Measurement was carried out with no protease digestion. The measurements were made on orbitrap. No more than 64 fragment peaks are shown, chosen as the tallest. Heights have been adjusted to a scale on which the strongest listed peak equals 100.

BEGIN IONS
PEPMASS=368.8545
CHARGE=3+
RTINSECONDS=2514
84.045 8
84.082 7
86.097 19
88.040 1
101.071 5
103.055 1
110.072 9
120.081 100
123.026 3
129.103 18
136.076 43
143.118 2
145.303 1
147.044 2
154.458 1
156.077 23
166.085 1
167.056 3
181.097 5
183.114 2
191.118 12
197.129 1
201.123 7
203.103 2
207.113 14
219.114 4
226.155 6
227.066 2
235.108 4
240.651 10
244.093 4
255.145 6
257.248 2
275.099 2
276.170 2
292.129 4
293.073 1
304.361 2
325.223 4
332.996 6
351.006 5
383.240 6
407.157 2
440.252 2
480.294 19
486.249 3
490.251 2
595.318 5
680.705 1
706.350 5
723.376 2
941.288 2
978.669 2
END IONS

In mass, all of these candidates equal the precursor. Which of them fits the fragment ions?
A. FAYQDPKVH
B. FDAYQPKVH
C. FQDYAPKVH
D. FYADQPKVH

Best fit: A
Ion types: b and y; matched: 8 for A, 5 for B, 6 for C and 6 for D.

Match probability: 99%
What each peak is:
156.077: y1+
255.145: y2+
383.240: y3+
480.294: y4+
240.651: y4++
595.318: y5+
723.376: y6+
219.114: b2+
706.350: y6-NH3+
191.118: a2+
207.113: internal-AY-CO
226.155: internal-PK
235.108: internal-AY
244.093: internal-QD
292.129: internal-YQ
325.223: internal-PKV
407.157: internal-YQD
440.252: internal-DPKV
84.045: Imm-Q-NH3
84.082: Imm-K-NH3
88.040: Imm-D
101.071: Imm-Q
110.072: Imm-H
120.081: Imm-F
136.076: Imm-Y